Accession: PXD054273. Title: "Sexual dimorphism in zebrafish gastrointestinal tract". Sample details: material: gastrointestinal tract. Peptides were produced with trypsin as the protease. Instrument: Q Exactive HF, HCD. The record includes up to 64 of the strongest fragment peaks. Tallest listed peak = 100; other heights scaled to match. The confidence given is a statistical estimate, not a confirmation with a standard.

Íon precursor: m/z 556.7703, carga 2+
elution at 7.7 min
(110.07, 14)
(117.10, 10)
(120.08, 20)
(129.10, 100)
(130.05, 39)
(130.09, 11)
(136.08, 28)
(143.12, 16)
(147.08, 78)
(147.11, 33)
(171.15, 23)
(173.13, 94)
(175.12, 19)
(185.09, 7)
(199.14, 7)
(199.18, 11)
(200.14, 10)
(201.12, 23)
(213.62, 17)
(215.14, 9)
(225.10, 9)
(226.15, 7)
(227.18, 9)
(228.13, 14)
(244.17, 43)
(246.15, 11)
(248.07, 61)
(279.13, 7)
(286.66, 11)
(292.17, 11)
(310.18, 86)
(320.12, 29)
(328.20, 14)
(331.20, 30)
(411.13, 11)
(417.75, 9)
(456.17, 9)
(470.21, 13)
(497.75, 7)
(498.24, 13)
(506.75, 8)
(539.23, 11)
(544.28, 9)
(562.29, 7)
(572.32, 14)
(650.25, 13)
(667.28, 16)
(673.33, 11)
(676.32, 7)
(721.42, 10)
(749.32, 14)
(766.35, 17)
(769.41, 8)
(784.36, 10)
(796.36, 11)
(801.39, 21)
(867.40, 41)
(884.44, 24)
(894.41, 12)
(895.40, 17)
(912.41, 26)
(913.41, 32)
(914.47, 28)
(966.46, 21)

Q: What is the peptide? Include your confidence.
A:
  TVQTDHNAVQ [0.99]

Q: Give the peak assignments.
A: 110.07: immonium H, 130.05: y(1)-NH3, 147.08: y(1), 173.13: a(2), 201.12: b(2), 228.13: y(2)-H2O, 246.15: y(2), 766.35: y(7)-H2O, 784.36: y(7), 796.36: b(7), 867.40: b(8), 894.41: y(8)-H2O, 895.40: y(8)-NH3, 912.41: y(8), 966.46: b(9)

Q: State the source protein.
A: AP-1 complex subunit gamma (ap1g1, A0AB32TXY2), residues 335 to 344.

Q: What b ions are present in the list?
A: b2, b7, b8 and b9.

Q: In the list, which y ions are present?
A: y1, y2, y7 and y8.

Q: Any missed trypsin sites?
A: Count: 0.